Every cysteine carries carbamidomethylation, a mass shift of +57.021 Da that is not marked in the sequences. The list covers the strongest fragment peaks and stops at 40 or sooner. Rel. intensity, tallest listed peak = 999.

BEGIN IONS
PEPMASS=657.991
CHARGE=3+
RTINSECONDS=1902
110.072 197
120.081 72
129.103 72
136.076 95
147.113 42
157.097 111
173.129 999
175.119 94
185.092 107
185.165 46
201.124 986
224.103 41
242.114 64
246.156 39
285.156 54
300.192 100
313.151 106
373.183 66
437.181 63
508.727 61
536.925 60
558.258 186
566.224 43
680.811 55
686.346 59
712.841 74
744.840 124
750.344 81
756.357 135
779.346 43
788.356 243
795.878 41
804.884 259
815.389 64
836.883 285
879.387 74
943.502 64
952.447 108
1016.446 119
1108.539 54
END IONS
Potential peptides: {"SIVPSGASTGVHEALEM[Oxidation]RD": "99%"}
Modifications: oxidation on M17 | Elemental formula: C81H134N24O31S | Monoisotopic mass: 1970.9368 Da | Matched intensity: 89% | Backbone bonds with an ion: 11 of 18 | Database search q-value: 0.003 | Measured neutral mass: 1970.951 Da
What each peak is:
437.181 → y3
566.224 → y4
750.344 → y6
879.387 → y7
1016.446 → y8
508.727 → y8++
558.258 → y9++
680.811 → y12++
744.840 → y14++
788.356 → y15++
836.883 → y16++
201.124 → b2
300.192 → b3
373.183 → y3-CH4SO
686.346 → y6-CH4SO
815.389 → y7-CH4SO
952.447 → y8-CH4SO
1108.539 → y10-CH4SO
712.841 → y14-CH4SO++
756.357 → y15-CH4SO++
779.346 → y15-H2O++
804.884 → y16-CH4SO++
173.129 → a2
129.103 → int(GV-CO)
157.097 → int(GV)
185.092 → int(PS)
224.103 → int(PSG-H2O)
242.114 → int(PSG)
313.151 → int(PSGA)
110.072 → H immonium

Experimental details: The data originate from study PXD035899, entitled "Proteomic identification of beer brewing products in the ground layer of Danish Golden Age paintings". Palaeoproteomic analysis of the ground layer of canvas paintings from the Danish Golden Age, to identify the protein-based materials used. Samples from ten paintings were digested and measured by LC-MS/MS alongside laboratory blanks, and the data were also processed with a metabolomics workflow. Conditions of this sample: material: painting ground layer (canvas). Digestion: trypsin. Fragment spectra were generated by HCD and measured on Q Exactive HF.